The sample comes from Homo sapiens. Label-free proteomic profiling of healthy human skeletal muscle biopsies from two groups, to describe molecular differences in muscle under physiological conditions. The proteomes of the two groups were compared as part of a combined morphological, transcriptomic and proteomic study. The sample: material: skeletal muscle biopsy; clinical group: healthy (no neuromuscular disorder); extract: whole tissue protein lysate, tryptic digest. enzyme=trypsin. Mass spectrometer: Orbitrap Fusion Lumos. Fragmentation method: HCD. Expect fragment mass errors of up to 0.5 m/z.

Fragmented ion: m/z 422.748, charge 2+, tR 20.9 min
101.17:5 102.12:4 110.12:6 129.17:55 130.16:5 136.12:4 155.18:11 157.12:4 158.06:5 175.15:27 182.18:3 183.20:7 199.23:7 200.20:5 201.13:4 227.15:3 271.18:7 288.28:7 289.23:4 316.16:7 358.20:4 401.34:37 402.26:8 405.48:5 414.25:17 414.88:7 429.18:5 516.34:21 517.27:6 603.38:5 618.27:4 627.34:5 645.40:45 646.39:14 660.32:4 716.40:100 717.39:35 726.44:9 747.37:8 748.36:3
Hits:
#1 QISDLIR | very high
Chemical formula: C36H65N11O12
Calculated monoisotopic mass: 843.4814 Da
Explained intensity: 51%
Bond coverage: 6 of 6
From protein: Bridge-like lipid transfer protein family member 1 (BLTP1, Q2LD37)
Observed mass: 843.481 Da
Residues the ladder does not order: none
Fragment matches:
101.17 a1
157.12 y1-H2O
158.06 y1-NH3
175.15 y1
271.18 y2-NH3
288.28 y2
401.34 y3
402.26 y3 isotope
516.34 y4
517.27 y4 isotope
603.38 y5
716.40 y6
717.39 y6 isotope